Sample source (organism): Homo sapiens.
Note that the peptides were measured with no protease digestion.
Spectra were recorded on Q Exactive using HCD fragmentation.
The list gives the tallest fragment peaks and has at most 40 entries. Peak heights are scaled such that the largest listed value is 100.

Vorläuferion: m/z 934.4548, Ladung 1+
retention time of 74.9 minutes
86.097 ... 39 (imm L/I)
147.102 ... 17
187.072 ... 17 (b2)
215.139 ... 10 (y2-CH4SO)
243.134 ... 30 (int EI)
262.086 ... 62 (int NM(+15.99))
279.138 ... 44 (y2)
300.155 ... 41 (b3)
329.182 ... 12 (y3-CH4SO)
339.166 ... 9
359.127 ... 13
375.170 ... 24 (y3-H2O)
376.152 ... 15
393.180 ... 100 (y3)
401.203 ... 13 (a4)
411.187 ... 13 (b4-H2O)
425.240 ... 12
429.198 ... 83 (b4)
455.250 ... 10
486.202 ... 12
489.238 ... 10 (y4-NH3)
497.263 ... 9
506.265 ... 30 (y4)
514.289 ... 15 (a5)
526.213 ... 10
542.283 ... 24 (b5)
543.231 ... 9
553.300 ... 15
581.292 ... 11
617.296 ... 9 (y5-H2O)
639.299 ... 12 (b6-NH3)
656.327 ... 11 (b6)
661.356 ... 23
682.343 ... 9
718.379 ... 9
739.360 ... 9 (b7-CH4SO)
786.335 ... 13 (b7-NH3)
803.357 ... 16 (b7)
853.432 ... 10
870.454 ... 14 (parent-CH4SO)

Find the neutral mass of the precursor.
It is 933.448 Da, since (m/z − 1.00728) × 1 gives that value.

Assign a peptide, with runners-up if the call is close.
GEIEINM(+15.99)L, 99%
Probably co-isolated: SEGPPLTSF [z=1] - b6 581.292, y6 661.356, b7 682.343, y7 718.379